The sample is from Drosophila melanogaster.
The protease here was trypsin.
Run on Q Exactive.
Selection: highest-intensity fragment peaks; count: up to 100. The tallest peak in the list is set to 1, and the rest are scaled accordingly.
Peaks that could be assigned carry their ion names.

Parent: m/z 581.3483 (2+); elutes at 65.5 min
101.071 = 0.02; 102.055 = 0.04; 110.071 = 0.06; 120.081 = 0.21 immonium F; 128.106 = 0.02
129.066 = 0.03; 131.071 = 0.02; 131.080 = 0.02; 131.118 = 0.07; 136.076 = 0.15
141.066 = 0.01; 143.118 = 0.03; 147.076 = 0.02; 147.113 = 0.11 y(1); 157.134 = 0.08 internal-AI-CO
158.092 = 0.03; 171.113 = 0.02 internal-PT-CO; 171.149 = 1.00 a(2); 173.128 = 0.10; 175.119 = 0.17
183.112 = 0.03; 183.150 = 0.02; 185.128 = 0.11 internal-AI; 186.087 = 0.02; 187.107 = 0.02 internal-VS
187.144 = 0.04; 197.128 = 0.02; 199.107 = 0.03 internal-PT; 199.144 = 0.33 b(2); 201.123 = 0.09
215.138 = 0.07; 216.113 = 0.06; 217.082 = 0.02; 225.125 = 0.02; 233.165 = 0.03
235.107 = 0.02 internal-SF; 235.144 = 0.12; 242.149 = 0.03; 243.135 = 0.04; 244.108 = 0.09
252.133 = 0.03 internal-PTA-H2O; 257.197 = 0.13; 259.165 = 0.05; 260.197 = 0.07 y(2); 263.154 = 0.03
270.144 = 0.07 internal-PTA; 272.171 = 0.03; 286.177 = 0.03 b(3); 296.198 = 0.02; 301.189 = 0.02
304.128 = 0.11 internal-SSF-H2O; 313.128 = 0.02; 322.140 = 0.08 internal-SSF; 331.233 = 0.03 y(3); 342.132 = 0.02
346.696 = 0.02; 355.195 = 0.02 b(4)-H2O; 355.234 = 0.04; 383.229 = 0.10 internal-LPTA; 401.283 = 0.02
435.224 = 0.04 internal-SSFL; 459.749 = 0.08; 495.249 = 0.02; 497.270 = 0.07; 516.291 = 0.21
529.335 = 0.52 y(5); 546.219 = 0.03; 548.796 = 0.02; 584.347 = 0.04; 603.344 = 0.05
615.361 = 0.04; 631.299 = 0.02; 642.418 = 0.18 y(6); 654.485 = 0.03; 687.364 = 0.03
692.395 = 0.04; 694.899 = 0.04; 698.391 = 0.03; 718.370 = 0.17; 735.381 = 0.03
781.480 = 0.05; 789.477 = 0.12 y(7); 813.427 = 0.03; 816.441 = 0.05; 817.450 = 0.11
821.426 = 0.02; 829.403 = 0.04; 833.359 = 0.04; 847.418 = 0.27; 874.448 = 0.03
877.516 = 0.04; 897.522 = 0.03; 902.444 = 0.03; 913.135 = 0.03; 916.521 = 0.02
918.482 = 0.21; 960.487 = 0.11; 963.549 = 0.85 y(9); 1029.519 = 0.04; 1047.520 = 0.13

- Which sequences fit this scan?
  VVSSFLPTAIK, probability 99%

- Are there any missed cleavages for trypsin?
  No.

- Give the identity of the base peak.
  m/z 171.149 is a(2): the first 2 residues (VV), charge 1+, minus CO.